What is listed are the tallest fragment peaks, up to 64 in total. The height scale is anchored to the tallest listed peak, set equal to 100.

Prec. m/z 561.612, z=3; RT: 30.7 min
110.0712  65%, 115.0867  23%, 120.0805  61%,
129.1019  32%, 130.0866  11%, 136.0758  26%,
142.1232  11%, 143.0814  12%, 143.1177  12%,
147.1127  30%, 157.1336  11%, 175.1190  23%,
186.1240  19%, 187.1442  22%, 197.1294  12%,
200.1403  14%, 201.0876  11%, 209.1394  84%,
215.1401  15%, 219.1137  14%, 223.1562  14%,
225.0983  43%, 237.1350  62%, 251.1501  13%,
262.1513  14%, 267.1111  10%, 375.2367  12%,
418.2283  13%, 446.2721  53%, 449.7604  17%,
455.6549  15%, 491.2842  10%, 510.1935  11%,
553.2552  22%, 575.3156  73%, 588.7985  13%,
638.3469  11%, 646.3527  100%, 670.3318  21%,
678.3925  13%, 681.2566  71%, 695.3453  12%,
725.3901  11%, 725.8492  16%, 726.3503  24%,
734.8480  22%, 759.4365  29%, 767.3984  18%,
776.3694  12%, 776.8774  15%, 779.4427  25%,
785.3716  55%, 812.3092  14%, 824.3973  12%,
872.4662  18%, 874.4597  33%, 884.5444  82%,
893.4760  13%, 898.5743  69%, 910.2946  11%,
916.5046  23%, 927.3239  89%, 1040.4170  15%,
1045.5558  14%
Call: ITEYMEHTYLINR (confidence 0.99)
Modifications: none | Intensity explained: 24% | Cleavages seen: 9 of 12 | Order not shown by the fragments: Y9-N12
Ions assigned: y(1) = 175.12, y(5) = 678.39, y(6) = 779.44, y(7) = 916.50, y(8) = 1045.56, y(9)(2+) = 588.80, y(10)(2+) = 670.33, y(11)(2+) = 734.85, y(12)(2+) = 785.37, b(2) = 215.14, y(11)-18(2+) = 725.85, y(12)-18(2+) = 776.37, b(2)-18 = 197.13, a(2) = 187.14, Imm-H = 110.07, Imm-Y = 136.08, y(11)-18(2+)+i = 726.35, y(12)-18(2+)+i = 776.88

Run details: Organism(s): Scophthalmus maximus. Conditions of this sample: material: liver lipid droplets; time: 48 hours post-injection; treatment: PBS injection (control). Protein digestion was performed with trypsin. The mass spectrometer used was Q Exactive HF, with HCD as the fragmentation method.